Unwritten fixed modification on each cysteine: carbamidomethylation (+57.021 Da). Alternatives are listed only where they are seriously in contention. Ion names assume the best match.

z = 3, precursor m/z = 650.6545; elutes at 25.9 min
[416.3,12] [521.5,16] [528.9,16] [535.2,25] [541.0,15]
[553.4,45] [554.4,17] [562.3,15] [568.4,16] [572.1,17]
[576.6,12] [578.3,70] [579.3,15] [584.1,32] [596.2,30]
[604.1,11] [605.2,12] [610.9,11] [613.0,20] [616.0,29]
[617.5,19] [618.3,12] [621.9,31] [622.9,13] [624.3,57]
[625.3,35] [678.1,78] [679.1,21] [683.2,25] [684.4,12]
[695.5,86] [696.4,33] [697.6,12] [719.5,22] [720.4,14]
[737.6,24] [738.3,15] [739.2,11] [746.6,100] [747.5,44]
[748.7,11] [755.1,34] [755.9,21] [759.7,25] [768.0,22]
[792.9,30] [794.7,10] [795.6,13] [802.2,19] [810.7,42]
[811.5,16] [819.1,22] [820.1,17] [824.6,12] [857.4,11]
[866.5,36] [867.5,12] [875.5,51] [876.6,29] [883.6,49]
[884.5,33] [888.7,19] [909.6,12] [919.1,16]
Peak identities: 416.3 (y3), 553.4 (y4), 624.3 (y5), 695.5 (y6), 521.5 (y9++), 678.1 (y12++), 746.6 (y13++), 810.7 (y14++), 875.5 (y15++), 584.1 (y15+++), 621.9 (y16+++), 596.2 (b5), 683.2 (b6), 768.0 (b14++), 824.6 (b15++), 554.4 (y4 iso1), 684.4 (b6 iso1), 696.4 (y6 iso1)
Proposed peptide: SLEEHSPECSVAAHIKR
Confidence: high
Mods: only the fixed ones; Molecular formula: C81H132N26O28S; Calculated mass: 1948.9425 Da; Mass error: -0.4 ppm; Share of listed intensity explained: 42%; Bonds covered: 12 of 16; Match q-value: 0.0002; Protein match: Dynein light chain (DYL2, E1C5T9); Location: 28-44; Taxon: Gallus gallus; Precursor neutral mass: 1948.942 Da

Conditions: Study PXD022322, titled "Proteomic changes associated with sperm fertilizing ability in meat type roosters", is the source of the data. Organism: Gallus gallus. Enzyme used for proteolysis: trypsin. Acquisition instrument: LTQ Orbitrap Velos. MS2 resolution: low (0.5 m/z tolerance).